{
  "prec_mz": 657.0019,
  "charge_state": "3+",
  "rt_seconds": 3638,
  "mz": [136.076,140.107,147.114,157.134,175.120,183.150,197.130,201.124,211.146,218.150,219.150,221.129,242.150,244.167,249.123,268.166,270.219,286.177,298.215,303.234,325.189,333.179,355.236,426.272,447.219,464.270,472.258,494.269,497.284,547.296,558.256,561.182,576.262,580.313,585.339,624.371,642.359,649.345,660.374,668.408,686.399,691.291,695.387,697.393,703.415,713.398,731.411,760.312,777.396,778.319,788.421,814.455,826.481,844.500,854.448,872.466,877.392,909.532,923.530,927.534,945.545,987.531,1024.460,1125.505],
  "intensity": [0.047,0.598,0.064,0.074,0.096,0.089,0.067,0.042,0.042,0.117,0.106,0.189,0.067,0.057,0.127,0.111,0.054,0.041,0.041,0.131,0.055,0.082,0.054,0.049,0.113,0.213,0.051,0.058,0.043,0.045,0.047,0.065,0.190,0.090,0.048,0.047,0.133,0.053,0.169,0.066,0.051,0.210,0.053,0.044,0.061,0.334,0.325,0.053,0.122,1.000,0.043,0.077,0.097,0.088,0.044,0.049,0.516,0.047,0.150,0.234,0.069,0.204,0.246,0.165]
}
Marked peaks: y1 = 147.11; y2 = 218.15; y3 = 333.18; y4 = 447.22; y5 = 576.26; y6 = 691.29; y7 = 778.32; y8 = 877.39; y9 = 1024.46; y10 = 1125.51; b5 = 547.30; b6 = 660.37; b7 = 731.41; b8 = 844.50; b9 = 945.55; y2-NH3 = 201.12; y5-H2O = 558.26; y7-H2O = 760.31; b4-H2O = 472.26; b6-H2O = 642.36; b7-H2O = 713.40; b8-H2O = 826.48; b9-H2O = 927.53; b9-H2O++ = 464.27; a7 = 703.42; int TF-CO = 221.13; int K(+56.03)G = 242.15; int TF = 249.12; int TK(+56.03)-H2O = 268.17; int TK(+56.03) = 286.18; int LAI = 298.22; int K(+56.03)GL = 355.24; int K(+56.03)GLA = 426.27
Likeliest peptide: FGTK(+56.03)GLAITFVSDENDAK (high, 85%)
Mods: propionylation on K4 | Elemental formula: C88H137N21O30 | Monoisotopic mass: 1967.9840 Da | Error: -0.1 ppm | Intensity explained: 66% | Backbone bonds with an ion: 13 of 17 | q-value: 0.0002

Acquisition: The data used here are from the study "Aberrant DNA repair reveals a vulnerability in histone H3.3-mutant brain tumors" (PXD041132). Source organism: Homo sapiens. Sample details: strain: U2OS; material: cells (histone gel bands from total extract). The peptides result from digestion with trypsin. Instrument: Q Exactive HF, HCD.